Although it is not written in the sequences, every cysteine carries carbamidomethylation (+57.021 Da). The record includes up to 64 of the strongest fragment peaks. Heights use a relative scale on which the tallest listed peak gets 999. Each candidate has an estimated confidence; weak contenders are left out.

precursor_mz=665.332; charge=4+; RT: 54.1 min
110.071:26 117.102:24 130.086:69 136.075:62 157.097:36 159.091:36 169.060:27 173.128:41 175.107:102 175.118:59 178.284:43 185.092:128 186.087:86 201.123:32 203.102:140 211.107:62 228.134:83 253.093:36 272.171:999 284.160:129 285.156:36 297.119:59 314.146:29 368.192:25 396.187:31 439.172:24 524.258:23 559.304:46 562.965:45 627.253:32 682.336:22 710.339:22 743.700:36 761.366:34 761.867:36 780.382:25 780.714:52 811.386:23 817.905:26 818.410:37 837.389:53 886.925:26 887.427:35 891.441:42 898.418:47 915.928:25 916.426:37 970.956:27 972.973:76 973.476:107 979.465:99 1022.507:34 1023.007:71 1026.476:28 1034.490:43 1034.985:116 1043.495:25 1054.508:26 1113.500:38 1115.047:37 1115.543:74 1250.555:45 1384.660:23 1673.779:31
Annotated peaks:
- 110.071: imm. H
- 136.075: imm. Y
- 157.097: int. GV
- 159.091: imm. W
- 173.128: int. TV-CO
- 175.107: a2+
- 175.118: y1+
- 185.092: b2-H2O+
- 186.087: int. QG
- 201.123: int. TV
- 203.102: b2+
- 228.134: int. VQ
- 253.093: int. HD
- 272.171: y2+
- 284.160: b3-H2O+
- 285.156: int. VQG
- 314.146: int. QGQ
- 439.172: int. WHD
- 524.258: y4+
- 710.339: y5+
- 743.700: y19+++
- 761.366: y13++
- 761.867: y13++ isotope
- 811.386: y6+
- 817.905: y14++
- 818.410: y14++ isotope
- 891.441: y15++
- 898.418: y7+
- 972.973: y16++
- 973.476: y16++ isotope
- 1022.507: y17++
- 1023.007: y17++ isotope
- 1054.508: y9+
- 1115.047: y19++
- 1115.543: y19++ isotope
- 1384.660: y12+
Top hit: TTVQGQVYFLHTQTGVSTWHDPR
Confidence: 0.99
Molecular formula: C119H176N34O36 | Theoretical neutral mass: 2657.2986 Da | Matched intensity: 71% | Bond coverage: 15 of 22 | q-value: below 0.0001 | Source protein: E3 ubiquitin-protein ligase SMURF1 (SMURF1, Q9HCE7) | Protein positions: 244-266

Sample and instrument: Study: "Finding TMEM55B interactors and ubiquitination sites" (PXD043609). The sample derives from Homo sapiens. The study asks how the lysosomal protein TMEM55B coordinates cellular responses to oxidative stress. GFP-tagged TMEM55B (wild type or the PPXY-motif mutant P66A) was immunoprecipitated from U2OS cells treated with or without sodium arsenite, and the interactors and ubiquitination sites of TMEM55B were identified by mass spectrometry. Recorded for this sample: strain: U2OS; material: cells; genotype: overexpression of TMEM55B-GFP; extract: GFP immunoprecipitation, gel bands. The peptides come from proteins digested with trypsin. MS instrument: Orbitrap Fusion Lumos | fragmentation: HCD.